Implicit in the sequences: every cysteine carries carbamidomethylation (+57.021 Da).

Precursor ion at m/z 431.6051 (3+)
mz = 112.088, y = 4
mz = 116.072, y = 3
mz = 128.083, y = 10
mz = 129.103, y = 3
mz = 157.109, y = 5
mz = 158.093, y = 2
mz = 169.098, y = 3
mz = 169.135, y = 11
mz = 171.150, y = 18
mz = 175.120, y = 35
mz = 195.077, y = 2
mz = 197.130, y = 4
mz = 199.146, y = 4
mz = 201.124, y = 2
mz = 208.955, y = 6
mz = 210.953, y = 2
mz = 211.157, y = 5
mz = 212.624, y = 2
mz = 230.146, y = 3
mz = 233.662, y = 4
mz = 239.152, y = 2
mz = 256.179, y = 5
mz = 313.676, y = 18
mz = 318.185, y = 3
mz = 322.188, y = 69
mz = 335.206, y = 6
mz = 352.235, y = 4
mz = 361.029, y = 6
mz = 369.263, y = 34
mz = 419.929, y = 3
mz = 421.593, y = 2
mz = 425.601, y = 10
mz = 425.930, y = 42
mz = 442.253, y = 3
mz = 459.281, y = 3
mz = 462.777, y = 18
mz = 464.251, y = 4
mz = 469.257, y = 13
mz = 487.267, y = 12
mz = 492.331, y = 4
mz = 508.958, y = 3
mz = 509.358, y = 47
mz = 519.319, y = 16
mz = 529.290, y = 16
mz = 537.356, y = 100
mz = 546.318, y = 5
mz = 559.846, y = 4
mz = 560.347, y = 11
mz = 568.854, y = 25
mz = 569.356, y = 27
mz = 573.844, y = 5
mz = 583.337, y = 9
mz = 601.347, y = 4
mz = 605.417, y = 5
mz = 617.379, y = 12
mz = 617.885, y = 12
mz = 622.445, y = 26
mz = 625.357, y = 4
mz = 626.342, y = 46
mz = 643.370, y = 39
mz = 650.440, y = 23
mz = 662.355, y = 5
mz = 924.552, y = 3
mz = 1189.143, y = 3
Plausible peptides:
- RVLPAIPSQRR (confidence 0.99)
Modifications: none
Intensity explained: 78%
Bonds covered: 9 of 10
Protein match: Ankyrin repeat domain-containing protein 55 (ANKRD55, Q3KP44)
Location: 585-595
Taxon: Homo sapiens
Order taken from the database: Q9-R10
Labelled peaks: {"y1": 175.120, "y3": 459.281, "y3++": 230.146, "y4": 546.318, "y5": 643.370, "y5++": 322.188, "y8": 924.552, "y8++": 462.777, "y9++": 519.319, "y10++": 568.854, "b2": 256.179, "b3": 369.263, "b4++": 233.662, "b5": 537.356, "b6": 650.440, "b10++": 559.846, "y1-H2O": 157.109, "y1-NH3": 158.093, "y3-NH3": 442.253, "y4-NH3": 529.290, "y5-H2O": 625.357, "y5-NH3": 626.342, "y5-NH3++": 313.676, "b2-NH3": 239.152, "b3-NH3": 352.235, "a5": 509.358, "a6": 622.445, "p-H2O+++": 425.601, "p-NH3+++": 425.930, "internal-PA": 169.098, "internal-PSQR": 469.257, "Imm-R-NH3": 112.088, "y10++ isotope": 569.356}

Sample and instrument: The sample under study is from Homo sapiens. Fragmentation was carried out by HCD.